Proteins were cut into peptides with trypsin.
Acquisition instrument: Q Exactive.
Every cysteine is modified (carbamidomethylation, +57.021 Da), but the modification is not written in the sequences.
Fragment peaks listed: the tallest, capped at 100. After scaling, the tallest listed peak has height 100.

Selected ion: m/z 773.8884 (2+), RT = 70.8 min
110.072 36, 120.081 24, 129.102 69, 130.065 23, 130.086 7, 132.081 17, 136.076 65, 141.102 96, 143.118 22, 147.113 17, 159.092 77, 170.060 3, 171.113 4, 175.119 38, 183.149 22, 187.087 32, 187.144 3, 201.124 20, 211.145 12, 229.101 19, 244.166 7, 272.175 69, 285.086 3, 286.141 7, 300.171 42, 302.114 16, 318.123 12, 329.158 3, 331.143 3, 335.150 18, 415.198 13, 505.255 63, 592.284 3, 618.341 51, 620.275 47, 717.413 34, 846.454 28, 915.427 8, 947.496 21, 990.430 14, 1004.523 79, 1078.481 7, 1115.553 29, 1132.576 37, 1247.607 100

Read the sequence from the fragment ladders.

Precursor neutral mass is 1545.762 Da (m/z 773.8884, charge state 2+).

In the y series, reading runs from the C-terminus and begins at water plus a proton (19.018):
y1 175.119: +156.101 = R
y2 335.150: +160.031 = C(+57.02)
y4 505.255: +170.105 = a gap, perhaps A + V, or G + L/I
y5 618.341: +113.086 = L/I
y6 717.413: +99.072 = V
y7 846.454: +129.041 = E
y8 947.496: +101.042 = T
y9 1004.523: +57.027 = G
y10 1132.576: +128.053 = Q
y11 1247.607: +115.031 = D
Beyond the last y ion, up to the whole peptide (MH+): 299.16 = a gap, perhaps L/I + W

Reading from the N-terminal end, the b series starts at a proton (1.007):
b2 300.171: +299.164 = a gap, perhaps L/I + W
b3 415.198: +115.027 = D

That gives [299.164 Da]DQGTEVL[170.105 Da]CR; these steps do not settle the rest. L is written for L/I.

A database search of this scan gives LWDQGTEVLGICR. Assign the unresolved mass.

299.164: LW, 299.163 by calculation
170.105: GI, 170.106 by calculation
Peptide mass: 1545.761 Da (calculated).

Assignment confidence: confident
Ions assigned: 143.118 [internal LG-CO], 159.092 [imm. W], 171.113 [internal LG], 175.119 [y1], 272.175 [a2], 300.171 [b2], 302.114 [internal WD], 318.123 [y2-NH3], 331.143 [internal GIC], 335.150 [y2], 415.198 [b3], 505.255 [y4], 618.341 [y5], 717.413 [y6], 846.454 [y7], 947.496 [y8], 1004.523 [y9], 1115.553 [y10-NH3], 1132.576 [y10], 1247.607 [y11]